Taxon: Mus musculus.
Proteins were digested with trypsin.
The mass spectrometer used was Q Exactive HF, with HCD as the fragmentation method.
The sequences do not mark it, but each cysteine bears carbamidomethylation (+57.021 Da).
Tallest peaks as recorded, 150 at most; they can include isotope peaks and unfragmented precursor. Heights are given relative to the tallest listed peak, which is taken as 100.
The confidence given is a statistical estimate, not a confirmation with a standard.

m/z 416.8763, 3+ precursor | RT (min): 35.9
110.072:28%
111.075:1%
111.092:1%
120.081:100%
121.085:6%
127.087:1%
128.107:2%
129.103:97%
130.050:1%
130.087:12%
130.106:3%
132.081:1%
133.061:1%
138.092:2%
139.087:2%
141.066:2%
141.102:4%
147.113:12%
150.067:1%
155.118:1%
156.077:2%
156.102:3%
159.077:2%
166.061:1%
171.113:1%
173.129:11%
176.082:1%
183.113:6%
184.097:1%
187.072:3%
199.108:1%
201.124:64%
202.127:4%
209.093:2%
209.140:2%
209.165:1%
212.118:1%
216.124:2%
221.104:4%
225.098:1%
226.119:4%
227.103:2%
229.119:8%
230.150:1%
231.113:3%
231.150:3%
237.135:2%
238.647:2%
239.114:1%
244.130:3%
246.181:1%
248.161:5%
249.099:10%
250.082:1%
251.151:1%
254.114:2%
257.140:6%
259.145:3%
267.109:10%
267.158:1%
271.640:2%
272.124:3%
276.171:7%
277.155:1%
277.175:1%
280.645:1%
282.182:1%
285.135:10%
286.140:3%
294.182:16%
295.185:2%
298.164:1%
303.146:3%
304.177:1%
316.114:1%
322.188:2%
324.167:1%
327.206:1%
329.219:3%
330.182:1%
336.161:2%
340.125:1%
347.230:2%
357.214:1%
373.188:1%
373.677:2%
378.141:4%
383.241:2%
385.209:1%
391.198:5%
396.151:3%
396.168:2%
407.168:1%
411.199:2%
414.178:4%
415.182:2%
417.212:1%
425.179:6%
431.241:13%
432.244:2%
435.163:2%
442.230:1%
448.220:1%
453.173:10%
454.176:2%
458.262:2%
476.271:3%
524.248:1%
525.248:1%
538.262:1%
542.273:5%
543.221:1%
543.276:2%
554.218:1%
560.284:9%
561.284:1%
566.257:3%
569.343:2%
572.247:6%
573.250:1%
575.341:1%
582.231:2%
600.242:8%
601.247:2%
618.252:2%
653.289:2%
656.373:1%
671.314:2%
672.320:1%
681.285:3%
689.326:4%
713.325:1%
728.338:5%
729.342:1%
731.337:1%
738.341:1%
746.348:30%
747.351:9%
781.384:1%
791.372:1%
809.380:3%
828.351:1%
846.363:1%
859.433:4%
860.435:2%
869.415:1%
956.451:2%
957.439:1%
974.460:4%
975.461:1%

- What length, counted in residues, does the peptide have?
  Length: 9 residues.

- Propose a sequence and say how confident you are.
  KM(ox)QREHEFK
Confidence: 0.90
Lower-ranked matches: nothing close

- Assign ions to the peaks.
  110.072 imm. H, 111.075 imm. H 13C, 120.081 imm. F, 121.085 imm. F 13C, 129.103 y1-H2O, 130.087 y1-NH3, 130.106 y1-H2O 13C, 147.113 y1, 212.118 y3++, 271.640 y4-H2O++, 277.155 y2-NH3, 280.645 y4++, 294.182 y2, 295.185 y2 13C, 336.161 y5-H2O++, 378.141 internal-EHE-H2O, 396.151 internal-EHE, 396.168 internal-HEF-H2O, 411.199 p-NH3+++, 414.178 internal-HEF, 415.182 internal-HEF 13C, 542.273 y4-H2O, 543.221 internal-EHEF, 543.276 y4-H2O 13C, 560.284 y4, 561.284 y4 13C, 671.314 y5-H2O, 672.320 y5-H2O 13C, 689.326 y5, 809.380 b6-NH3, 956.451 y7-NH3
Probably co-isolated: FKDLGEEHFK/3 at m/z 417.21, with 276.171 b2, 391.198 b3, 431.241 y3, 746.348 y6, 859.433 y7, 974.460 y8